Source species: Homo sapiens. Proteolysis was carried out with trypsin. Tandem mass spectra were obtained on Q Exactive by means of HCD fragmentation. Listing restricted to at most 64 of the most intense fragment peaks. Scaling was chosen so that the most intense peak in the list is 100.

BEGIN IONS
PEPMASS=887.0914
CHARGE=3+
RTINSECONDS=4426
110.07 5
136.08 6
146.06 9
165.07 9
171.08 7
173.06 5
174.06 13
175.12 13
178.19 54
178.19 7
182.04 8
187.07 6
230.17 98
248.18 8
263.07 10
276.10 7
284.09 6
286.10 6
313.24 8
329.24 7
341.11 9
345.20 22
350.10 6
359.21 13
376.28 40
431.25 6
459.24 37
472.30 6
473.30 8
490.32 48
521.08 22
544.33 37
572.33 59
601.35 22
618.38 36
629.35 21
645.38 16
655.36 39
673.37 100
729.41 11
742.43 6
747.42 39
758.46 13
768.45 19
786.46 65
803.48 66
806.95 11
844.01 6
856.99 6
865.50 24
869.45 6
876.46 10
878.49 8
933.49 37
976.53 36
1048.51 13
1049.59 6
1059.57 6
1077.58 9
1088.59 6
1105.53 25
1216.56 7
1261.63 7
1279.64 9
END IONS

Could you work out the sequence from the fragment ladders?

Neutral mass 2658.252 Da (precursor m/z 887.0914, 3+).

y ladder, starting at 19.018 for water plus a proton, read from the C-terminus:
y1 376.28: +357.26 = K(+229.16)
y2 490.32: +114.04 = N
y3 618.38: +128.06 = Q
y4 747.42: +129.04 = E
y5 876.46: +129.04 = E
y6 933.49: +57.03 = G
y7 1048.51: +115.02 = D
y8 1105.53: +57.02 = G
Difference between MH+ and the last y ion: 1553.73 = a stretch that the mass alone does not identify

b-ion ladder, read starting at the N-terminus, from a single proton (1.007):
b1 345.20: +344.19 = D with the terminal +229.16
b2 459.24: +114.04 = N
b3 572.33: +113.09 = L/I
b4 673.37: +101.04 = T
b5 786.46: +113.09 = L/I
b6 976.53: +190.07 = W(+3.99)
b7 1077.58: +101.05 = T
b9 1279.64: +202.06 = a gap that fits A + M, or D + S (order open)

From b 1279.64, y 1105.53 and the neutral mass: 275.10 = a gap that fits M(+15.99) + Q (order open)

Result: (tmt)-DNLTLW(kyn)T<202.06><275.10>GDGEEQNK(tmt), incomplete where a mass is shown. Leu and Ile weigh the same, so both are written L.

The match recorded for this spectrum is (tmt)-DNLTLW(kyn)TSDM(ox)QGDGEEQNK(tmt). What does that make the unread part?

SD weighs 202.059, for the gap of 202.06.
M(ox)Q weighs 275.094, for the gap of 275.10.
Calculated mass 2658.248 Da; observed 2658.252 Da.

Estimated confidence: highly likely
Peak annotations: b(4) 673.37, cleaved tag 230.17, b(5) 786.46, b(3) 572.33, y(2) 490.32, y(1) 376.28, b(4)-18 655.36, y(4) 747.42, y(6) 933.49, a(3) 544.33, b(2) 459.24, y(3) 618.38, b(6) 976.53, y(8) 1105.53, y(3)-17 601.35, b(1) 345.20, b(5)-18 768.45, a(4) 645.38, a(5) 758.46, y(7) 1048.51, y(4)-18 729.41, y(5) 876.46, int DM(ox) 263.07, b(9) 1279.64, b(7) 1077.58, y(2)-17 473.30, int M(ox)Q 276.10, y(9)-17 1216.56, b(9)-18 1261.63, a(7) 1049.59, int GE 187.07, a(2) 431.25, int SDM(ox) 350.10, b(7)-18 1059.57, int GD 173.06